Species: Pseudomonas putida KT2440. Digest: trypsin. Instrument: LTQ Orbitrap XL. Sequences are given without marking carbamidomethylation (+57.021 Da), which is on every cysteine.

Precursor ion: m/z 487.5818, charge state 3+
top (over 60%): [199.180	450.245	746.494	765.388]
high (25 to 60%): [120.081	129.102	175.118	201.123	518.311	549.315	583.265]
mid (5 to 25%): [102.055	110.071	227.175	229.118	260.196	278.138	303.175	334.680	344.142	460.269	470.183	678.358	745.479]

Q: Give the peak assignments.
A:
| m/z | ion |
|---|---|
| 175.118 | y1 +R |
| 303.175 | y2 +Q |
| 450.245 | y3 +F |
| 549.315 | y4 +V |
| 678.358 | y5 +E |
| 765.388 | y6 +S |
| 470.183 | b4 |
| 583.265 | b5 +L |
| 199.180 | internal LL-CO |
| 201.123 | internal LS |
| 227.175 | internal LL |
| 229.118 | internal EV |
| 102.055 | imm. E |
| 110.071 | imm. H |
| 120.081 | imm. F |

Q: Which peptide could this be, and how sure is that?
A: SMHNLLSEVFQR
Posterior probability: 99%

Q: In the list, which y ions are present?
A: y1, y2, y3, y4, y5 and y6.

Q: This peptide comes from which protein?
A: Dienelactone hydrolase family protein (PP_4178, Q88FC0), residues 230 to 241.

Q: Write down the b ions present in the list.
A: b4 and b5.